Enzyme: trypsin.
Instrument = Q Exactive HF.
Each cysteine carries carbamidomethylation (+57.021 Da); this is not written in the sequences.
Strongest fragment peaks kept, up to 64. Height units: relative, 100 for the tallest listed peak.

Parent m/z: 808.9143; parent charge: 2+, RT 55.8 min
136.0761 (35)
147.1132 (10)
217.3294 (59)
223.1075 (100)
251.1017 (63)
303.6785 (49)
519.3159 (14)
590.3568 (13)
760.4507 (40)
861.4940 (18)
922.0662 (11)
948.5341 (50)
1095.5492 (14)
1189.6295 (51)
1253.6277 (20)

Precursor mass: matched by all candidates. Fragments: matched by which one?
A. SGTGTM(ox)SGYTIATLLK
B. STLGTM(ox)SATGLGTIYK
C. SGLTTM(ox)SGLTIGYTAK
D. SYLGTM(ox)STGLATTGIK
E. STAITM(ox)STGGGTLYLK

Answer: D

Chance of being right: 99%
Annotated peaks: 147.1132 y1+; 519.3159 y5+; 590.3568 y6+; 760.4507 y8+; 861.4940 y9+; 948.5341 y10+; 1253.6277 y13+; 251.1017 b2+; 223.1075 a2+; 136.0761 imm. Y